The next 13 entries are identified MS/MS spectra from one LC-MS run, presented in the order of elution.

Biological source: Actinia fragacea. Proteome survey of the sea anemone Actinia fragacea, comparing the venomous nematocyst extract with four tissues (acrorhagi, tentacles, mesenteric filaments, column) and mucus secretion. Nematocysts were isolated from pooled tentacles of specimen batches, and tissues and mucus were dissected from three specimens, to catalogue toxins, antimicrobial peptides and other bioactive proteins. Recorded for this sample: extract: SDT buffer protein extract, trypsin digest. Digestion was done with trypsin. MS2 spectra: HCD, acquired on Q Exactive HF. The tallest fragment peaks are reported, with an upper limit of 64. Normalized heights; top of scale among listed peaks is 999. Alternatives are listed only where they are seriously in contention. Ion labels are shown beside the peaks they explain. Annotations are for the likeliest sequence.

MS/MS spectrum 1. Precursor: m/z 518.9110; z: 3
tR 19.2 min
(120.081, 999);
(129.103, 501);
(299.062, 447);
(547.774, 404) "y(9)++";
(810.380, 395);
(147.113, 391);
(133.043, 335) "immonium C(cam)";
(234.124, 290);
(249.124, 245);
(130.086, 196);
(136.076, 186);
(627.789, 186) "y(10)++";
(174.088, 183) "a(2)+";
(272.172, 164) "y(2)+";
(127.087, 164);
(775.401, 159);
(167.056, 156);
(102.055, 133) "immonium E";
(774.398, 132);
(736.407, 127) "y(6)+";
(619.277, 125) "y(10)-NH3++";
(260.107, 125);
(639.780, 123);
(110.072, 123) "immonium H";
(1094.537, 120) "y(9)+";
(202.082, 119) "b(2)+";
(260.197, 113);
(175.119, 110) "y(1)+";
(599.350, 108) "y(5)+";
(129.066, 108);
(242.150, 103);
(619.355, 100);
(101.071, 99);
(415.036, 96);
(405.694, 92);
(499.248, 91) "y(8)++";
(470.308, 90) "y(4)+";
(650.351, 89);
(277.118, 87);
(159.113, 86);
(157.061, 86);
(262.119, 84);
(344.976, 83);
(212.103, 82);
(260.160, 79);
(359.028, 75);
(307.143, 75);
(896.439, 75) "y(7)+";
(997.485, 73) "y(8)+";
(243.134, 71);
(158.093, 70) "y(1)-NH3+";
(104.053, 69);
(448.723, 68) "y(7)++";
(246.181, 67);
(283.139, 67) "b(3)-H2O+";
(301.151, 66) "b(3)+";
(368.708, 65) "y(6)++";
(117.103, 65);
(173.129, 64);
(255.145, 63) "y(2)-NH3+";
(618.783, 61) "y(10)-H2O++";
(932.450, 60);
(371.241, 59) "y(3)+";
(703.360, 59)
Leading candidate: NSVC[Carbamidomethyl]PTC[Carbamidomethyl]HEVVPR - 99%
Explained intensity: 32%
Protein: E3 ubiquitin-protein ligase (LOC116300628, A0A6P8IF89)
Precursor neutral mass: 1553.711 Da
Residues the ladder does not order: N1-S2

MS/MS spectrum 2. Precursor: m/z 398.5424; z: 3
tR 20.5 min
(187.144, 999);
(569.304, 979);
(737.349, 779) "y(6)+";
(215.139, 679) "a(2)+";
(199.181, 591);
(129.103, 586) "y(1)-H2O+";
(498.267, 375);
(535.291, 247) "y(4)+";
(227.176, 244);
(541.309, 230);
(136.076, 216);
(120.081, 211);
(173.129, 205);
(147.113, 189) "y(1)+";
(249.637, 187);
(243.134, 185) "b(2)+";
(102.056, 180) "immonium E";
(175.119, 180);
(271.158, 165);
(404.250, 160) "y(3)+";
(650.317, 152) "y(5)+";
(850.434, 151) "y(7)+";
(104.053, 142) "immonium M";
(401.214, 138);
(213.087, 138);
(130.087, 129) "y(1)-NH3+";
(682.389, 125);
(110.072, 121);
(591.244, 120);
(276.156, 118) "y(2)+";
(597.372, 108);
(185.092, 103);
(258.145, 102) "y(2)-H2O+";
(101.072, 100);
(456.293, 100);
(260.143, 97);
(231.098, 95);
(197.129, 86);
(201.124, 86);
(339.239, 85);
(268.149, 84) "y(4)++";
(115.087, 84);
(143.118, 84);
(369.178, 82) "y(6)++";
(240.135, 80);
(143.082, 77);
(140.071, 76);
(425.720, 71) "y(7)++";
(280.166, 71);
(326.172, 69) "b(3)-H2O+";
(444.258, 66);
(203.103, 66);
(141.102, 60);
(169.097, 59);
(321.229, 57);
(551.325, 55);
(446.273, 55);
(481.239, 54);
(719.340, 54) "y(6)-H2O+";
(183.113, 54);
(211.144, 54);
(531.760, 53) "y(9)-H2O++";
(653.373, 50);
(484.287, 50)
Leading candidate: LETLSDMKEK - 99%
Explained intensity: 37%
Protein: Rootletin-like isoform X1 (LOC116290534, A0A6P8HCS5)
Precursor neutral mass: 1192.605 Da
Residues the ladder does not order: L1-E2

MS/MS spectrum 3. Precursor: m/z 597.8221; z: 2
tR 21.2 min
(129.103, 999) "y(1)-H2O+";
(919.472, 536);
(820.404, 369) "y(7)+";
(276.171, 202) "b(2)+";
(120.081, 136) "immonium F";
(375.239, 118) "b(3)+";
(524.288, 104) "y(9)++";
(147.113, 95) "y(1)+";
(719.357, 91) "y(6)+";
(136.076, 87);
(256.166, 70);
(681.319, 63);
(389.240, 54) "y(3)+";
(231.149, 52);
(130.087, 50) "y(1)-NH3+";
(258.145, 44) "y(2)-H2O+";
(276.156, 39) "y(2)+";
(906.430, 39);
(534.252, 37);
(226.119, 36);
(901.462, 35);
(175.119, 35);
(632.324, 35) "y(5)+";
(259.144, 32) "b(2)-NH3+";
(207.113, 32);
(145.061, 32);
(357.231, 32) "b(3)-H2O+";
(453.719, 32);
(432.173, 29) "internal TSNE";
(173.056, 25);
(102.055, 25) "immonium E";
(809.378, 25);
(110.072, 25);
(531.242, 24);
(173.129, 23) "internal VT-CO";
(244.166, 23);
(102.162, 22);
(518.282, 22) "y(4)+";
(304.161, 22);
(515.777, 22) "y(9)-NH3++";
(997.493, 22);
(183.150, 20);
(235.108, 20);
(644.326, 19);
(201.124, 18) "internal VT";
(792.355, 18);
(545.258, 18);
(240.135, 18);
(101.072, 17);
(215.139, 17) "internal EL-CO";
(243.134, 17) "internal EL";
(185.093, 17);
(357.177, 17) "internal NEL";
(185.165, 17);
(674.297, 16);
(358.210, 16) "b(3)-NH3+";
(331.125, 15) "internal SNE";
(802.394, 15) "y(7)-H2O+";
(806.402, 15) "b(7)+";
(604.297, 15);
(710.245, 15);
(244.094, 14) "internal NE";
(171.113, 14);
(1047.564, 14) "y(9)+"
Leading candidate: FKVTSNELEK - 99%
Explained intensity: 64%
Protein: Tropomyosin-1-like (LOC116306804, A0A6P8J419)
Precursor neutral mass: 1193.630 Da
Residues the ladder does not order: none

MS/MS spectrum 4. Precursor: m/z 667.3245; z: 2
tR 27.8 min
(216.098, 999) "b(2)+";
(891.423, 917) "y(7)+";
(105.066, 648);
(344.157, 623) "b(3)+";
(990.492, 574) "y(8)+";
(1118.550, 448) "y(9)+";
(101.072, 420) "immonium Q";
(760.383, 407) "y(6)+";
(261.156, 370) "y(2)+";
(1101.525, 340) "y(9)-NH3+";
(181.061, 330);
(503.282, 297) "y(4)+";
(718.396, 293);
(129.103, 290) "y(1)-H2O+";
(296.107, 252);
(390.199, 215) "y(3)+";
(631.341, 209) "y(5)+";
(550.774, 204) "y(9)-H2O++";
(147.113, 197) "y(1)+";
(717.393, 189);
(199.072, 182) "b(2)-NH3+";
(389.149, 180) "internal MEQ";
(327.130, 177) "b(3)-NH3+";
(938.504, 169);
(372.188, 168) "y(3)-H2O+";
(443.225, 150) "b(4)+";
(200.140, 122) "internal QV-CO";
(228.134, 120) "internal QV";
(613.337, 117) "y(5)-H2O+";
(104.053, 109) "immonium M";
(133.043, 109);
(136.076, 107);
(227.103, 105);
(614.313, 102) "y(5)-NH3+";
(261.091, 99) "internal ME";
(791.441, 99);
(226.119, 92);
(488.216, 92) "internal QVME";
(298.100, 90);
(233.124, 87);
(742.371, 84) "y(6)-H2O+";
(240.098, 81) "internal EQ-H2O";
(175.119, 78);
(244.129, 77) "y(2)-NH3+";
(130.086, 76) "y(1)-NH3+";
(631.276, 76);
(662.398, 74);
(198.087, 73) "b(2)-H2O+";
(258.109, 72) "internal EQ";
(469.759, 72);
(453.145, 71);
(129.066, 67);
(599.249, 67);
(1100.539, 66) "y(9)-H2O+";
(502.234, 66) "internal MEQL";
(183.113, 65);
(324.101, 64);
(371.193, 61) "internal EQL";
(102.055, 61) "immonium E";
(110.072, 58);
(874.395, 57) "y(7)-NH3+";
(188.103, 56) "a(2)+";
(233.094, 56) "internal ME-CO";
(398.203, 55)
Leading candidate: SQQVMEQLENK - 99%
Explained intensity: 73%
Protein: Rootletin-like isoform X1 (LOC116290534, A0A6P8HCS5)
Precursor neutral mass: 1332.634 Da
Residues the ladder does not order: S1-Q2

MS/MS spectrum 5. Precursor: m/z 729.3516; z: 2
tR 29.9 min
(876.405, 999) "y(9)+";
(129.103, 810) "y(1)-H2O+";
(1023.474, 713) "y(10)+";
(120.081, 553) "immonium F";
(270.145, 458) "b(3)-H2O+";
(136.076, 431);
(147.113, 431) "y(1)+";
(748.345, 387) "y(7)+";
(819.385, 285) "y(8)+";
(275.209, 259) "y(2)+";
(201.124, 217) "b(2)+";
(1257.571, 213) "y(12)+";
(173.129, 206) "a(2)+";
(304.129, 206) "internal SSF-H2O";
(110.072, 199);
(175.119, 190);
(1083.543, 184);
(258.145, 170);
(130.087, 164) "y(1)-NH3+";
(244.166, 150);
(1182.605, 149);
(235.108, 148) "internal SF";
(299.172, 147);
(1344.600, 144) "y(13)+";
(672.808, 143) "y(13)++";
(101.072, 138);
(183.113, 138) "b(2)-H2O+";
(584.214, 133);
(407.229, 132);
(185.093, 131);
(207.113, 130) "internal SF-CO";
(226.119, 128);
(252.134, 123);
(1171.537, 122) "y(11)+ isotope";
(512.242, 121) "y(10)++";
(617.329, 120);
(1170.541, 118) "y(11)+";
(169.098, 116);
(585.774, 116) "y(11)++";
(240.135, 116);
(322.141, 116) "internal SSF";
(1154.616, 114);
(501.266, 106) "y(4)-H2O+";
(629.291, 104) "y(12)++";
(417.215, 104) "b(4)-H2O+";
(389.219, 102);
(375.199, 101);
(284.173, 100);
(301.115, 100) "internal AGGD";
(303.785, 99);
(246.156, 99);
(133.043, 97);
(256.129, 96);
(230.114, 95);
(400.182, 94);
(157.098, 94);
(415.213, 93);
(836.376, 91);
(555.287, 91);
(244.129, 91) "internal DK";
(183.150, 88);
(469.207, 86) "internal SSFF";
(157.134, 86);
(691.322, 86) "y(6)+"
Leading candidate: ISSFFGAGGDEDKK - 99%
Explained intensity: 65%
Protein: Hypoxia up-regulated protein 1 (LOC116287920, A0A6P8H4W9)
Precursor neutral mass: 1456.689 Da
Residues the ladder does not order: G9-D12

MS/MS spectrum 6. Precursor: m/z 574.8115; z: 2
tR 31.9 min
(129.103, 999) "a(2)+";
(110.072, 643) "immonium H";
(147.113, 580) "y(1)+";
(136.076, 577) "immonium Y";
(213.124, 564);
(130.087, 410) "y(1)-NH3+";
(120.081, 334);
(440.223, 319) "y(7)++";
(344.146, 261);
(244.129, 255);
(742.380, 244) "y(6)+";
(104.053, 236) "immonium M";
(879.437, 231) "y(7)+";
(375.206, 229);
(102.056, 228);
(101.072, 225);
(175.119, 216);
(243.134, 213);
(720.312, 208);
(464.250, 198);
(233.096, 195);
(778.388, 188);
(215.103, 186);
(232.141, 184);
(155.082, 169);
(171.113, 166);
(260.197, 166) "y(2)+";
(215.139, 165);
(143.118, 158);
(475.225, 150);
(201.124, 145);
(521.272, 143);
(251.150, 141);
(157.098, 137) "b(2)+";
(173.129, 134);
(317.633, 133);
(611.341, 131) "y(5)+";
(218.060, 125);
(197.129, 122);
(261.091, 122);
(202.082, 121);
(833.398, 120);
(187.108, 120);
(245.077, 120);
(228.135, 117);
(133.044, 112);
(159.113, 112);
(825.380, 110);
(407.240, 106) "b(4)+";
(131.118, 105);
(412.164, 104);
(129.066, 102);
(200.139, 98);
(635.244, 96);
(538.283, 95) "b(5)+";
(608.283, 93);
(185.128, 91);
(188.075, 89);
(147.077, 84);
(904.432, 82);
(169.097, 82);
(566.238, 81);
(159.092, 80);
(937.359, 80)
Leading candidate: GVIHMSTYLK - 99%
Explained intensity: 39%
Protein: Large ribosomal subunit protein eL21 (LOC116291519, A0A6P8HPG1)
Precursor neutral mass: 1147.608 Da
Residues the ladder does not order: G1-V2, S6-Y8

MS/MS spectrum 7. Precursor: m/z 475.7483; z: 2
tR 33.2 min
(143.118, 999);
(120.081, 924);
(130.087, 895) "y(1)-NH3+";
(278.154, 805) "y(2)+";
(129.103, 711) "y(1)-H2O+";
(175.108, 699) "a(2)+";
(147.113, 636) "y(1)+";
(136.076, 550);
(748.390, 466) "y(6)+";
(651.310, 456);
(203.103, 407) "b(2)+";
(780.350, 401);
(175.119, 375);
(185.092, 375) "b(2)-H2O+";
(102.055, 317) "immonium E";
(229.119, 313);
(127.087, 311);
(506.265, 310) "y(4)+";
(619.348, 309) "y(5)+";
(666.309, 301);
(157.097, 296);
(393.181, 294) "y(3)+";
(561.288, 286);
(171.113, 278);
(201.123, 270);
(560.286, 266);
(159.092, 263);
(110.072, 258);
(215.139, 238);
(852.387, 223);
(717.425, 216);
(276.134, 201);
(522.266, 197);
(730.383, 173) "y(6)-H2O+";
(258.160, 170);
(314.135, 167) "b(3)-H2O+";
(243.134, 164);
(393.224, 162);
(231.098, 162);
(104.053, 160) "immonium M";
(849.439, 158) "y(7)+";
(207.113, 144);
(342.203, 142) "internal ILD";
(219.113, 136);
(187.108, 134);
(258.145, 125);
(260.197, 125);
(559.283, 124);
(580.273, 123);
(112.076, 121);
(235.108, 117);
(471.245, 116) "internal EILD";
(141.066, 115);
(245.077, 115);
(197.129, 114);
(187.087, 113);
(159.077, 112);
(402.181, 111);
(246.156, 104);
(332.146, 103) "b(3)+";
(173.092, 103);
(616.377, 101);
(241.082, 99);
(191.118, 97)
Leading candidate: TTEILDMK - 99%
Explained intensity: 41%
Protein: Heterogeneous nuclear ribonucleoprotein A1-like (LOC116292888, A0A6P8HM69)
Precursor neutral mass: 949.482 Da
Residues the ladder does not order: none

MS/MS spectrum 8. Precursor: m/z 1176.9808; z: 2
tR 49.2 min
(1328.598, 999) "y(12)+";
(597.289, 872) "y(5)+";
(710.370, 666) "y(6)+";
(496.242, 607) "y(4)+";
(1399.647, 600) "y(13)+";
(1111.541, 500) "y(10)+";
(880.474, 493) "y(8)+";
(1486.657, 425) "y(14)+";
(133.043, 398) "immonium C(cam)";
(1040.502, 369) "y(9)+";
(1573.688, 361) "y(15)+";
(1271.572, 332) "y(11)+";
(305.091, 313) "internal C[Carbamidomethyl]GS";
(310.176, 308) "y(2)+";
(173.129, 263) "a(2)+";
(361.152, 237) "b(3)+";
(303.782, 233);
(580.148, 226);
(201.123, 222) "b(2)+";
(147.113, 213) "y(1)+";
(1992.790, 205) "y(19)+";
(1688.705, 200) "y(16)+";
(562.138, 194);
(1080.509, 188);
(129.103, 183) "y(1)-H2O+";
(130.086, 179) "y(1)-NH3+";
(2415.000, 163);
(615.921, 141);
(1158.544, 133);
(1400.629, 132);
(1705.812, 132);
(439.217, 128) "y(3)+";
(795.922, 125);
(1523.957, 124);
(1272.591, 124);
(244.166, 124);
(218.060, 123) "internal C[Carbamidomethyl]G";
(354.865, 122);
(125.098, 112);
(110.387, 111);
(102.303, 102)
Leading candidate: SIC[Carbamidomethyl]GSC[Carbamidomethyl]DSSAGC[Carbamidomethyl]AC[Carbamidomethyl]GLLTGEYK - 99%
Explained intensity: 79%
Protein: Sushi, von Willebrand factor type A, EGF and pentraxin domain-containing protein 1-like isoform X1 (LOC116286217, A0A6P8GYC5)
Precursor neutral mass: 2351.947 Da
Residues the ladder does not order: S1-I2, G4-C6, G15-L16

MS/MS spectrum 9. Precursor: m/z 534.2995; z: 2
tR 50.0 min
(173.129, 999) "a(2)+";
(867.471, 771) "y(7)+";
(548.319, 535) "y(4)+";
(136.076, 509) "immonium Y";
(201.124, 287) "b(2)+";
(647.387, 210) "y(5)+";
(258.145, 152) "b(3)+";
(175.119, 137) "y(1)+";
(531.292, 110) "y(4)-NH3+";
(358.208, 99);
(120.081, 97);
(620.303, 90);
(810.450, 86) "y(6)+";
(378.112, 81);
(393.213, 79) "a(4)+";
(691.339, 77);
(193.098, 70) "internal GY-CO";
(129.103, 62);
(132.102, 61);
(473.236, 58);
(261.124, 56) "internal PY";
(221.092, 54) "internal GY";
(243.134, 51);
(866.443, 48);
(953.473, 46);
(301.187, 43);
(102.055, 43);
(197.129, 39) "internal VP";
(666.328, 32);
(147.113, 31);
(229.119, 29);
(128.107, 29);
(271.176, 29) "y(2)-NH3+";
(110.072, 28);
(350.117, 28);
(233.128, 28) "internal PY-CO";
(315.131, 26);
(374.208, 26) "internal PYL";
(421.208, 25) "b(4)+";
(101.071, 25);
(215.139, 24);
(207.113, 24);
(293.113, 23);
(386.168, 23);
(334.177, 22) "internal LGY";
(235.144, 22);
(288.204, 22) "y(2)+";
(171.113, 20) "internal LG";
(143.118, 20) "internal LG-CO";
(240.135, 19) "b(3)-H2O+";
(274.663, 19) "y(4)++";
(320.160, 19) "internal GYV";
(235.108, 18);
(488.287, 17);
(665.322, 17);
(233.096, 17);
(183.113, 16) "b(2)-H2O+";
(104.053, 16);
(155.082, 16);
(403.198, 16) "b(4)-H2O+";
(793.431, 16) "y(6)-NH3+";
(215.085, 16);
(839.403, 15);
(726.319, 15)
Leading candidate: SLGYVPYLR - 99%
Explained intensity: 77%
Protein: Vitellogenin-1-like isoform X1 (LOC116292966, A0A6P8HU09)
Precursor neutral mass: 1066.584 Da
Residues the ladder does not order: S1-L2, P6-Y7

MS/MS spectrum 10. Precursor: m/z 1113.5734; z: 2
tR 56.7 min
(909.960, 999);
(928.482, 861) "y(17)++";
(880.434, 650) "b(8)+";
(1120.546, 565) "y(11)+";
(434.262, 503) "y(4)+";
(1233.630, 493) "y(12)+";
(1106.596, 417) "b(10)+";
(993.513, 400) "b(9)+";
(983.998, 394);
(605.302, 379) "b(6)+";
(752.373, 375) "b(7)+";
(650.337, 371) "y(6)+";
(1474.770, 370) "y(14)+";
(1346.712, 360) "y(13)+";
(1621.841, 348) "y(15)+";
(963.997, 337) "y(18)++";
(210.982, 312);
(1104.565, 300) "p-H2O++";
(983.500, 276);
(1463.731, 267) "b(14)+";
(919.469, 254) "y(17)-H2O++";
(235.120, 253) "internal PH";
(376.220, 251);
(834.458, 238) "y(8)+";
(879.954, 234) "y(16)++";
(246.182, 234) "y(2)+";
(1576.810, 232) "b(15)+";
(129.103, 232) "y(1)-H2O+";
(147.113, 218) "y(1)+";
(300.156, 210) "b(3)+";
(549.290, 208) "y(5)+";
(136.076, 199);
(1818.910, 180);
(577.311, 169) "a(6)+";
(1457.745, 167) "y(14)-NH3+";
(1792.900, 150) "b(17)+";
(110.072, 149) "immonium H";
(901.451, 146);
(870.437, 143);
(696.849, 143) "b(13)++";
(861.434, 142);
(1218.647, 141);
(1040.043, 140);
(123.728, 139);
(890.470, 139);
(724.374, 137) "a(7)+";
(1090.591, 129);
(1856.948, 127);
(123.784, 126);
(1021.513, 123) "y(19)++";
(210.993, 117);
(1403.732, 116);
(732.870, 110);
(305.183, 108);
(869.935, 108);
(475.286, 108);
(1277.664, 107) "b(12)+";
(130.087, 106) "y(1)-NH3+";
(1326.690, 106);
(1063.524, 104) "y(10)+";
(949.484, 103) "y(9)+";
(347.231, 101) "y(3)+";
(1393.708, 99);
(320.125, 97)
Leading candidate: IADAPHFQILGNDAITDSTVK - 99%
Explained intensity: 69%
Precursor neutral mass: 2225.132 Da
Residues the ladder does not order: I1-A2

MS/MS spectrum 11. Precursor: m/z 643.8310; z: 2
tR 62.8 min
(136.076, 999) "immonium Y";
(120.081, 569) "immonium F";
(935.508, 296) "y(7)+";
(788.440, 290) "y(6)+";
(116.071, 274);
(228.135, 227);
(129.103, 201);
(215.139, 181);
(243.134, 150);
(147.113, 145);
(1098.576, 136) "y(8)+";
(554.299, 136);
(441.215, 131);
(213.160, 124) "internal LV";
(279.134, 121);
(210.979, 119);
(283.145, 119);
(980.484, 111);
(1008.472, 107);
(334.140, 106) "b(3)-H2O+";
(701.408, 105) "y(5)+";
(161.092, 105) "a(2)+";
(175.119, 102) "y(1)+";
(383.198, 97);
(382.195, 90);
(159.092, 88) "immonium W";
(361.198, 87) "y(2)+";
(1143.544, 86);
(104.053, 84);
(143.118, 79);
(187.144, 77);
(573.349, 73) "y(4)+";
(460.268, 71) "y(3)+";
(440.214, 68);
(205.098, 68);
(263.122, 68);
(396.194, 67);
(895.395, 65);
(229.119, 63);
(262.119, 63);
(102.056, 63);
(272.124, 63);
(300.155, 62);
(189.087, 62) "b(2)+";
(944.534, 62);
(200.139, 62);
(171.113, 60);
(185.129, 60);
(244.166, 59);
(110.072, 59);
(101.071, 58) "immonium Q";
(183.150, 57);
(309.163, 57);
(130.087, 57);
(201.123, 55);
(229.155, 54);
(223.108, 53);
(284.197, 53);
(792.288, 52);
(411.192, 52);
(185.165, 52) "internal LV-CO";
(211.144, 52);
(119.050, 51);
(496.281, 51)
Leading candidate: TSYFSQLVWR - 99%
Explained intensity: 44%
Protein: Uncharacterized protein LOC116297793 (LOC116297793, A0A6P8IB26)
Precursor neutral mass: 1285.647 Da
Residues the ladder does not order: T1-S2

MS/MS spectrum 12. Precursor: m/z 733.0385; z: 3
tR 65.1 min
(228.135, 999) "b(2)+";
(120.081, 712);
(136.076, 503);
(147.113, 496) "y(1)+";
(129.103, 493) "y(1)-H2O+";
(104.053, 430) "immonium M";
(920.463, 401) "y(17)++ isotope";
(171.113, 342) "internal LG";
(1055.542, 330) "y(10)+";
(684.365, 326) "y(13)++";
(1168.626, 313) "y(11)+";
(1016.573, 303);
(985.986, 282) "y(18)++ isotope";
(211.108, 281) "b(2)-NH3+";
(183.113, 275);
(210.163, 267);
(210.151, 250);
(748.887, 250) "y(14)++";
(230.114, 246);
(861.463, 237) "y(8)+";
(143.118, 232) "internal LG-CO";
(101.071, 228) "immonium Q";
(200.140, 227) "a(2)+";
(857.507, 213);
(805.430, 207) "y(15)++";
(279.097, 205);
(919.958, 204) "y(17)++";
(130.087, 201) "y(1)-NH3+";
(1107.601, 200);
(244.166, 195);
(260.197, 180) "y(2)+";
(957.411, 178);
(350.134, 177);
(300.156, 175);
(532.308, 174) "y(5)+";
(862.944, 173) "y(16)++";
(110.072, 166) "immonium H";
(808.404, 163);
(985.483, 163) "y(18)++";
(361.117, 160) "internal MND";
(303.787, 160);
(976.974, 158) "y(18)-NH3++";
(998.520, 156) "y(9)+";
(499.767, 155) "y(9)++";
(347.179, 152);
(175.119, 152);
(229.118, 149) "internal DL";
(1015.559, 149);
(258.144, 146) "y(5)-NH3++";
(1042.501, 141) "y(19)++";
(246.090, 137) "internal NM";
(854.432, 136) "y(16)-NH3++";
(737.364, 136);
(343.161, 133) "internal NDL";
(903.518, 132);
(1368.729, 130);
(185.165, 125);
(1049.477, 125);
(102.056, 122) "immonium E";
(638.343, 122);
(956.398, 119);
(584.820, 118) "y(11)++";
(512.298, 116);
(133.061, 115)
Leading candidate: LNMNDLEAQLGHTVEQGSLK - 99%
Explained intensity: 61%
Protein: Centrosomal protein of 135 kDa-like isoform X1 (LOC116297588, A0A6P8I9B5)
Precursor neutral mass: 2196.094 Da
Residues the ladder does not order: A8-Q9, T13-E15, Q16-S18

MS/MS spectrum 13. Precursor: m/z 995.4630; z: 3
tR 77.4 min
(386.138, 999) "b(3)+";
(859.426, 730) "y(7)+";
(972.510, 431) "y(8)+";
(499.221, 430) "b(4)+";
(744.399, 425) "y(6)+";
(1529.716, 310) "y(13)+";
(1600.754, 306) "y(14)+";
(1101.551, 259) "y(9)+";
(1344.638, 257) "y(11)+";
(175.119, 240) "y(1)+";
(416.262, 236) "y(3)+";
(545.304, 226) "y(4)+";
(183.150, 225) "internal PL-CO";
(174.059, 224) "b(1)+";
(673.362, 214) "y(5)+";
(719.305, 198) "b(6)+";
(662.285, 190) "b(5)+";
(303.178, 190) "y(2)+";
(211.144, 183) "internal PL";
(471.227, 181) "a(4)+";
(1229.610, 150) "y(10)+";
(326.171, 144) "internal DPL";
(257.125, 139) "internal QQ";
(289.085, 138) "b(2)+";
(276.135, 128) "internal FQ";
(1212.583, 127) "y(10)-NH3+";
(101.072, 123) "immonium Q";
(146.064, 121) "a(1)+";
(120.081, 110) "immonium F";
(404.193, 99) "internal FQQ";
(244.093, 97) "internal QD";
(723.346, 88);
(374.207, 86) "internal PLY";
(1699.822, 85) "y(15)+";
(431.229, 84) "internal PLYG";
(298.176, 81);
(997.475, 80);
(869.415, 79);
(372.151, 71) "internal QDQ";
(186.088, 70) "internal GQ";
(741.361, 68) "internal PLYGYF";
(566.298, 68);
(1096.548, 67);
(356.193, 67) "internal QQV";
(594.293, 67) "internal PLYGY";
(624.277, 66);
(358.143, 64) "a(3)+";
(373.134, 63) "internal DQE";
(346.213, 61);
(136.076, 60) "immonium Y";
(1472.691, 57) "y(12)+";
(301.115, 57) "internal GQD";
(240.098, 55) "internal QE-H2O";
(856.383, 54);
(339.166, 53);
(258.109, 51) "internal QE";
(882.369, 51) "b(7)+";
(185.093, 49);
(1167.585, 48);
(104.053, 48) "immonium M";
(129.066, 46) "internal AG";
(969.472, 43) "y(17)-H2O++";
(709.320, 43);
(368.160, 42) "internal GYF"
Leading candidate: [Acetyl]-MDPLYGYFQQVAGQDQEIDAQELQR - 99%
Explained intensity: 92%
Protein: Sorcin-like isoform X1 (LOC116305206, A0A6P8IVC6)
Precursor neutral mass: 2983.367 Da
Residues the ladder does not order: F8-Q10